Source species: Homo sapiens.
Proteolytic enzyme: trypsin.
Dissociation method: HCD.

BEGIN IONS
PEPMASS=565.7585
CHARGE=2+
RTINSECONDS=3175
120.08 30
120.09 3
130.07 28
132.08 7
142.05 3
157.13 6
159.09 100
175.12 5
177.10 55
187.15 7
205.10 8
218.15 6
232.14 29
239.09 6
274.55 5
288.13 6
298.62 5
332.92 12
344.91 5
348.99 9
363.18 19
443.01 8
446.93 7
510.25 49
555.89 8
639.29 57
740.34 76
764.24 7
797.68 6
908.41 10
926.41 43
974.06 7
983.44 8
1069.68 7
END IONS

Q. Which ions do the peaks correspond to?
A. 120.08 is imm F; 159.09 is imm W; 175.12 is y1; 177.10 is a2; 205.10 is b2; 232.14 is y2; 288.13 is internal-WT; 363.18 is y3; 510.25 is y4; 639.29 is y5; 740.34 is y6; 908.41 is y7-H2O; 926.41 is y7

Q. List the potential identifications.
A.
1) GFWTEFMGR (0.99)

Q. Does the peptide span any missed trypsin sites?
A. No missed cleavages.

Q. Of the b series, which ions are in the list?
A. b2.

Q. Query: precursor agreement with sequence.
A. The theoretical m/z is 565.7580, which gives an error of +0.8 ppm.

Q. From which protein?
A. Pyridoxal phosphate phosphatase PHOSPHO2 (PHOSPHO2, Q8TCD6), residues 42 to 50.